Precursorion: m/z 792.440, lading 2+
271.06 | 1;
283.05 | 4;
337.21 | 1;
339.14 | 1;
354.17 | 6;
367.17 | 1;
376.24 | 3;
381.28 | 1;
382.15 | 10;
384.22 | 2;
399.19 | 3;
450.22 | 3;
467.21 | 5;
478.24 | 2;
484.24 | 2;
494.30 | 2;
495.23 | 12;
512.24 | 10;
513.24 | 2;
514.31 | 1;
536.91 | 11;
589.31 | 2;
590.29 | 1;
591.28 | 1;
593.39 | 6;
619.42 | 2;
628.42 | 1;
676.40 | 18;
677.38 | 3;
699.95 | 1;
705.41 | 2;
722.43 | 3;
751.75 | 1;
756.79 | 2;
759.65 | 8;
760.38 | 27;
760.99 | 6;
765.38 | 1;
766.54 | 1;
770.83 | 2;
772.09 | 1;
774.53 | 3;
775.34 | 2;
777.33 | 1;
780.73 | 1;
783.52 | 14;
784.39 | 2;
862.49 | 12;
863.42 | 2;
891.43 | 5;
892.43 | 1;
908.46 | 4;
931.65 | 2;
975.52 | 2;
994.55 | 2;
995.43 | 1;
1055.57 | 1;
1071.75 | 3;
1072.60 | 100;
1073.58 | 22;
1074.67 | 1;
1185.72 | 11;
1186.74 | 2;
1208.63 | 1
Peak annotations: 1072.60 -> y7, 1073.58 -> y7 13C, 676.40 -> y4, 783.52 -> prec-18^2, 862.49 -> y5, 495.23 -> b5-17, 536.91 -> y7^2, 1185.72 -> y8, 512.24 -> b5, 382.15 -> b4-17, 593.39 -> y8^2, 891.43 -> b8-17, 283.05 -> b3-17, 908.46 -> b8, 677.38 -> y4 13C, 399.19 -> b4, 376.24 -> y1, 722.43 -> b7, 705.41 -> b7-17, 1186.74 -> y8 13C, 619.42 -> y3, 863.42 -> y5 13C, 484.24 -> a5, 513.24 -> b5 13C, 975.52 -> y6, 494.30 -> b5-18, 1208.63 -> b11, 892.43 -> b8-17 13C
Interpretation: QGNVLPLWGNEK(tmt)
Estimated confidence: almost certain
Formula: C69[13C]4H115N18[15N]O20 | Theoretical neutral mass: 1582.8670 Da | Explained intensity: 72% | Organism: Homo sapiens

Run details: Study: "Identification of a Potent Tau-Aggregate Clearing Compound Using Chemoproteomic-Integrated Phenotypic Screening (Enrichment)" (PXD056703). Organism of origin: Homo sapiens. Chemoproteomic target identification for a tau-aggregate clearing compound: SH-SY5Y cells were treated with photoaffinity/alkyne probe compounds with or without excess competitor compound, and probe-labelled proteins were enriched and quantified by TMT multiplexing. The study aims to find the protein targets (e.g. ER thioredoxin-domain proteins) that mediate tau aggregate clearance. Live SH-SY5Y cells treated with probe (5 µM) ± competitor (25 µM) 30 min; lysis, CuAAC click to biotin-azide, MeOH/CHCl3 precipitation, reduction/alkylation, streptavidin enrichment, on-bead trypsin digestion, TMT labelling, fractionation; Orbitrap Fusion Lumos. Proteins were cut into peptides with trypsin. The peptide ions were fragmented by CID; the mass spectrometer was Orbitrap Fusion Lumos. Fragment tolerance: 0.5 m/z.